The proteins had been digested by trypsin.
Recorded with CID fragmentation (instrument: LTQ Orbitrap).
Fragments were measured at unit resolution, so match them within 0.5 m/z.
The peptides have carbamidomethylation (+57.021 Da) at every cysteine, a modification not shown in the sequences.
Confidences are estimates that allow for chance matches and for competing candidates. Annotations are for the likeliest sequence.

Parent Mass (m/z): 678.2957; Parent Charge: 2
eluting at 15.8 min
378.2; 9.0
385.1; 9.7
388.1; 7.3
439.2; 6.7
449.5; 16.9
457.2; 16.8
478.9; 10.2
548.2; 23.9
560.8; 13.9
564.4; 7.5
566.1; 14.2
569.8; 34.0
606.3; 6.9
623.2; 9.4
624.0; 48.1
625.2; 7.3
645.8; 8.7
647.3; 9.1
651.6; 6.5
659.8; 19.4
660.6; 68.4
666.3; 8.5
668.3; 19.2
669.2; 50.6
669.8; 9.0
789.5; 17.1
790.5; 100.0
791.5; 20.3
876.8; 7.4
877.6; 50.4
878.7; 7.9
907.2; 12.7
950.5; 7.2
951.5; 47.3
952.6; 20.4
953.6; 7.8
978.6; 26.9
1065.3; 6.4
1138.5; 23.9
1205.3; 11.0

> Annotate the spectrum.
790.5: y7; 669.2: parent-H2O(2+); 877.6: y8; 569.8: y10(2+); 978.6: y9; 548.2: b5-H2O; 1138.5: y10; 791.5: y7 13C; 449.5: y4; 566.1: b5; 907.2: b8; 1205.3: b11; 478.9: b4; 378.2: b3; 878.7: y8 13C; 564.4: y5; 439.2: y8(2+)

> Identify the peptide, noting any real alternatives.
GCCTSPEDGLQK(+4)
Estimated confidence: confident, 99%
Close rivals: none

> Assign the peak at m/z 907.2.
m/z 907.2 corresponds to b8, i.e. the first 8 residues (GCCTSPED), charge 1+.

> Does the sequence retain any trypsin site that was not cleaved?
Missed sites: 0.

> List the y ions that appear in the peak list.
y4, y5, y7, y8, y9 and y10.

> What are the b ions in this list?
b3, b4, b5, b8 and b11.